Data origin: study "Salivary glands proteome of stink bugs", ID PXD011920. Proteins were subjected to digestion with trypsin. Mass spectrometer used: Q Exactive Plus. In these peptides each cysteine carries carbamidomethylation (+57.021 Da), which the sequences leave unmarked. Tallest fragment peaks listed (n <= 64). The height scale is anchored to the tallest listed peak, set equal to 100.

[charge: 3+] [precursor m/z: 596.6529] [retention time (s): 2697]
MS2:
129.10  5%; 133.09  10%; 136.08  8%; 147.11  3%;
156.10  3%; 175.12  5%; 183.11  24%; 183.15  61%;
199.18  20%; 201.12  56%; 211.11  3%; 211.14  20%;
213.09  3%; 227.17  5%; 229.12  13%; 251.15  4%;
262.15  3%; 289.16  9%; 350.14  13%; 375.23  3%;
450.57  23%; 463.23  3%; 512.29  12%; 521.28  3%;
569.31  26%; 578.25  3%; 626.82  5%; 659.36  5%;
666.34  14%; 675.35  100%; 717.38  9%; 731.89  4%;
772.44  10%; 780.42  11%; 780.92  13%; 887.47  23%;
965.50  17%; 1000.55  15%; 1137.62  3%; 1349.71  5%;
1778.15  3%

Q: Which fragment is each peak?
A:
  175.12 y1
  262.15 y2
  375.23 y3
  512.29 y4
  659.36 y5
  772.44 y6
  887.47 y7
  1000.55 y8
  1137.62 y9
  569.31 y9(2+)
  626.82 y10(2+)
  1349.71 y11
  675.35 y11(2+)
  731.89 y12(2+)
  780.42 y13(2+)
  229.12 b2
  666.34 y11-H2O(2+)
  211.11 b2-H2O
  201.12 a2
  183.15 int(PI-CO)
  211.14 int(PI)
  213.09 int(PD)
  251.15 int(HI)
  350.14 int(PDH)
  463.23 int(IPDH)
  578.25 int(PDHID)
  780.92 y13(2+) 13C

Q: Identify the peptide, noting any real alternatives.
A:
- EVPIPDHIDIFHLSR 0.99

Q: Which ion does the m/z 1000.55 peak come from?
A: The annotation at m/z 1000.55 is y8, which stands for the last 8 residues (IDIFHLSR), charge 1+.

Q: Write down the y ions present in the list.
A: y1, y2, y3, y4, y5, y6, y7, y8, y9, y10, y11, y12 and y13.

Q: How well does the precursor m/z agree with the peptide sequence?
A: The mass error is +0.1 ppm, as the calculated m/z is 596.6528.

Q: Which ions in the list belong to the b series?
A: b2.